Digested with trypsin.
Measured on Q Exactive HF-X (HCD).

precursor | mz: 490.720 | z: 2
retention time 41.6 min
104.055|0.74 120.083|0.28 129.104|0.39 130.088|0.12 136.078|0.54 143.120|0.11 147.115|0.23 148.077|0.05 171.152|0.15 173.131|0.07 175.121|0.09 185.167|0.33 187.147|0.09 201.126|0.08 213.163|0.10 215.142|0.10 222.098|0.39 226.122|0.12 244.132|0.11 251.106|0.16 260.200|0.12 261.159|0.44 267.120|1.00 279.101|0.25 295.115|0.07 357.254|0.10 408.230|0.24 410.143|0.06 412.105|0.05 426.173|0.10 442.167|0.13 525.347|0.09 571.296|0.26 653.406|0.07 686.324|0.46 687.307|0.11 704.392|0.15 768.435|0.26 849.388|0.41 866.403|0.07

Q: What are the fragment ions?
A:
147.115  y1 +K
261.159  y2 +N
408.230  y3 +F
571.296  y4 +Y
686.324  y5 +D
849.388  y6 +Y
295.115  b2 +MY
410.143  b3 +D
129.104  y1-H2O
130.088  y1-NH3
244.132  y2-NH3
267.120  a2
251.106  internal-YD-CO
279.101  internal-YD
426.173  internal-DYF
442.167  internal-YDY
104.055  immonium M
120.083  immonium F
136.078  immonium Y

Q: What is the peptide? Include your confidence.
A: MYDYFNK (99%)

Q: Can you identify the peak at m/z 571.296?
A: The signal at m/z 571.296 corresponds to y4, namely the last 4 residues (YFNK), charge 1+.

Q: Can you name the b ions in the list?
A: b2 and b3.

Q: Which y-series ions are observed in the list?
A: y1, y2, y3, y4, y5 and y6.

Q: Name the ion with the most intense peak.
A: m/z 267.120 is due to a2, that is, the first 2 residues (MY), charge 1+, minus CO.